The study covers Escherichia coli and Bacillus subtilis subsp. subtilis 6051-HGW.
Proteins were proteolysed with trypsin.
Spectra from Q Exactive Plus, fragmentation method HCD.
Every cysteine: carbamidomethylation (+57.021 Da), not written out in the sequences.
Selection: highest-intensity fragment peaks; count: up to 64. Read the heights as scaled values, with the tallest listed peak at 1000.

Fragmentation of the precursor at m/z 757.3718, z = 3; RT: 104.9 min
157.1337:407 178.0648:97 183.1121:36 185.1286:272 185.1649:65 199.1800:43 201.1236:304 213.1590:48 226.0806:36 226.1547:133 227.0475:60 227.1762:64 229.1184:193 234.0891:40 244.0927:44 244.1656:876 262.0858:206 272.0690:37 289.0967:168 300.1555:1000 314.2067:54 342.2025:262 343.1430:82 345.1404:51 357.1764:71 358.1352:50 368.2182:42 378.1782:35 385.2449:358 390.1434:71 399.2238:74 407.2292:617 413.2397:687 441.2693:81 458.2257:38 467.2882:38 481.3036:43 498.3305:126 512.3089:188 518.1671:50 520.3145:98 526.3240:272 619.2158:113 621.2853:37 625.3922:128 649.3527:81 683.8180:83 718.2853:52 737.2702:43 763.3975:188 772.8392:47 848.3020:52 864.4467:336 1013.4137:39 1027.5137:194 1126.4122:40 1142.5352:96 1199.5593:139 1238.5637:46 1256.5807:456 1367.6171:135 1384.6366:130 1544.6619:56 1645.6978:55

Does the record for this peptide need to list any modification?
No, none to report.

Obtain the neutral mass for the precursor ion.
Result 2269.094 Da; calc: (m/z − 1.00728) × 3.

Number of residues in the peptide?
Residue count: 20.

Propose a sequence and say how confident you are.
ALDIIVTCQGGDYTNEIYPK [99%]

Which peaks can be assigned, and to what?
a2 157.1337 | internal-VT-H2O 183.1121 | b2 185.1286 | internal-IV-CO 185.1649 | internal-II-CO 199.1800 | internal-VT 201.1236 | internal-IV 213.1590 | internal-NE-H2O 226.0806 | y2-H2O 226.1547 | internal-II 227.1762 | internal-LD 229.1184 | internal-TC-CO 234.0891 | internal-NE 244.0927 | y2 244.1656 | internal-TC 262.0858 | internal-CQ 289.0967 | b3 300.1555 | internal-IVT 314.2067 | internal-LDI 342.2025 | internal-TNE 345.1404 | internal-NEI 357.1764 | internal-QGGD 358.1352 | a4 385.2449 | internal-TCQ 390.1434 | y3 407.2292 | b4 413.2397 | internal-DIIV 441.2693 | internal-TNEI 458.2257 | a5 498.3305 | y4 520.3145 | b5 526.3240 | b6 625.3922 | y5 649.3527 | y12-H2O++ 683.8180 | y6 763.3975 | y13++ 772.8392 | y7 864.4467 | y8 1027.5137 | y9 1142.5352 | y10 1199.5593 | y11-H2O 1238.5637 | y11 1256.5807 | y12-NH3 1367.6171 | y12 1384.6366 | y13 1544.6619

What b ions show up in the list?
b2, b3, b4, b5 and b6.

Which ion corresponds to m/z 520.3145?
The peak at m/z 520.3145 belongs to y4, i.e. the last 4 residues (IYPK), charge 1+.